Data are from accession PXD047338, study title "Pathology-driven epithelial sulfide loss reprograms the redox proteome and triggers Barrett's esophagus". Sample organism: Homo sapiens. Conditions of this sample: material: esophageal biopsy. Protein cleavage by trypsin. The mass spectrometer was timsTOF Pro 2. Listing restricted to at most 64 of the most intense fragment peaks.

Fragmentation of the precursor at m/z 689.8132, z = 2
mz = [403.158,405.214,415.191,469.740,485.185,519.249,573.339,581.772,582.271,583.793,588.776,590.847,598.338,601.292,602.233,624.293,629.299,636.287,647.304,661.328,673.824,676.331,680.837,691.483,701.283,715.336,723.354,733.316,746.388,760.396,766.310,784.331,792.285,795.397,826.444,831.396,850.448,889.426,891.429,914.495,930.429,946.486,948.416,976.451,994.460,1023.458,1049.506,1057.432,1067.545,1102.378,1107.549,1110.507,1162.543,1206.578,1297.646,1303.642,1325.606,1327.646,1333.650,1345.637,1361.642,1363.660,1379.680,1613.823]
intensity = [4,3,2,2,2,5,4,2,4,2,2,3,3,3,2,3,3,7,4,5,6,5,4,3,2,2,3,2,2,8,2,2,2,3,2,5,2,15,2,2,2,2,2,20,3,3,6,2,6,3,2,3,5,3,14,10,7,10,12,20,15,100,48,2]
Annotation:
ion	m/z
y8	976.451
y7	889.426
y6	760.396
y9	1162.543
y4	519.249
y5	647.304
b3	403.158
y5-H2O	629.299
y3-NH3	415.191
y9^2+	581.772
b9-H2O	1057.432
Match: SEWSELQSQER
How sure: very strong, 99%
PTMs: none | Elemental formula: C57H87N17O23 | Calculated mass: 1377.6161 Da | Matched intensity: 16% | Cleavages seen: 6 of 10 | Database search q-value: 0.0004 | Species: Homo sapiens | Precursor neutral mass: 1377.612 Da